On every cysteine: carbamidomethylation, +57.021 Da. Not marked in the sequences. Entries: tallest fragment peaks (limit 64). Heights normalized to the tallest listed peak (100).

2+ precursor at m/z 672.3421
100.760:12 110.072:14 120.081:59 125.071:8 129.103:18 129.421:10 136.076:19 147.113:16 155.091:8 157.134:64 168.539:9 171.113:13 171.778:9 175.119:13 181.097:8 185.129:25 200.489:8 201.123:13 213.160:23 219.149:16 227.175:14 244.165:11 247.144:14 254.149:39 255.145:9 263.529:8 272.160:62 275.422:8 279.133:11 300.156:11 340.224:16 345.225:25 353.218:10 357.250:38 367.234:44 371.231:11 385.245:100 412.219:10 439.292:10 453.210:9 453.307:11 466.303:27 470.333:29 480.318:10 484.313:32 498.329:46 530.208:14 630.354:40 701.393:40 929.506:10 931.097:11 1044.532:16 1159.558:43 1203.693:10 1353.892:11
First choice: AIDDDLAGLDLGR
Confidence in the match: 99%
Modifications: none | Elemental formula: C56H94N16O22 | Calculated monoisotopic mass: 1342.6729 Da | Precursor mass error: -2.4 ppm | Bond coverage: 8 of 12 | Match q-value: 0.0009 | Protein: Long-chain-fatty-acid--AMP ligase FadD23 (fadD23, P9WQ47) | Precursor neutral mass: 1342.670 Da | Stretches of unproven order: A1-I2, G8-D10, L11-G12
Marked peaks:
* 157.134 = a2
* 272.160 = a3
* 1159.558 = y11
* 630.354 = y6
* 701.393 = y7
* 345.225 = y3
* 185.129 = b2
* 1044.532 = y10
* 530.208 = b5
* 175.119 = y1
* 300.156 = b3
* 929.506 = y9

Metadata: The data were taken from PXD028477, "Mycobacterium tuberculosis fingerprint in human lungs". The study covers Homo sapiens and Mycobacterium tuberculosis H37Rv. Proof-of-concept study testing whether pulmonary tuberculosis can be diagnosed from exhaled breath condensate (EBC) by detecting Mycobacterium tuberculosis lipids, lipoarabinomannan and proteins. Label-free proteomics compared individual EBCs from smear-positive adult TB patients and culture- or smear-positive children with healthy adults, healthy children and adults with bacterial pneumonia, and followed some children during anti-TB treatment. EBC lyophilised; 35 µg protein in 5% SDS, TCEP/chloroacetamide, S-Trap trypsin digestion; nanoLC C18 50 cm, 60 min gradient, Q Exactive HF-X DDA top12 HCD; Mascot search against human and M. tuberculosis H37Rv. Recorded for this sample: material: exhaled breath condensate; extract: total protein, trypsin digest. Protease for the digest: trypsin. The instrument used was Q Exactive HF-X.